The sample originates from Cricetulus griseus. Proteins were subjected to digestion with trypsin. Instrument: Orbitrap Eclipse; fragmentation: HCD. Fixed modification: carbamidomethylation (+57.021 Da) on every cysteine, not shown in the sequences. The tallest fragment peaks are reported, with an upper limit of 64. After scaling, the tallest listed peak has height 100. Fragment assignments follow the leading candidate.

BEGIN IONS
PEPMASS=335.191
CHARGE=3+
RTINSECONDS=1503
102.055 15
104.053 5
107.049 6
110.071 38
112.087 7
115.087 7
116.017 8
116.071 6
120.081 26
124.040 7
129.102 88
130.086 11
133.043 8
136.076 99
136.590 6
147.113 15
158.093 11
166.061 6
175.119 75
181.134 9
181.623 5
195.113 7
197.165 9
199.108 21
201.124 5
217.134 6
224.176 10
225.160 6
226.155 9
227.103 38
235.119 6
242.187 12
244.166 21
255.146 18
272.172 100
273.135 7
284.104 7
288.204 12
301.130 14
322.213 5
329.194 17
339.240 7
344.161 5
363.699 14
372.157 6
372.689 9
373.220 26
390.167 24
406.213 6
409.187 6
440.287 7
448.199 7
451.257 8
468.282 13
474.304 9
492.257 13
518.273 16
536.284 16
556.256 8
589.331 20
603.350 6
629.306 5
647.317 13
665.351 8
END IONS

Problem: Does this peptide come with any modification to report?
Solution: No.

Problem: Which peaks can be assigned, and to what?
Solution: 175.119 y1 +R, 272.172 y2 +P, 136.590 y2++, 373.220 y3 +T, 536.284 y4 +Y, 242.187 b2 +KL, 339.240 b3 +P, 468.282 b4 +E, 158.093 y1-NH3, 255.146 y2-NH3, 518.273 y4-H2O, 647.317 y5-H2O, 372.689 y6-H2O++, 224.176 b2-H2O, 225.160 b2-NH3, 322.213 b3-NH3, 451.257 b4-NH3, 440.287 a4, 199.108 int TP, 227.103 int PE, 372.157 int PEY-H2O, 390.167 int PEY, 102.055 imm E, 112.087 imm R-NH3, 136.076 imm Y

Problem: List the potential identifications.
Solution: KLPEYTPR
Match probability: 0.99
Alternatives: -

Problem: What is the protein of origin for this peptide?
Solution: Protein RCC2 (Rcc2, A0A3L7I8Y1), residues 511 to 518; it is shared, with other genes numbering 1.

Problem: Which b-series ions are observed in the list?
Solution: b2, b3 and b4.

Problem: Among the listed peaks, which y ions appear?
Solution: y1, y2, y3 and y4.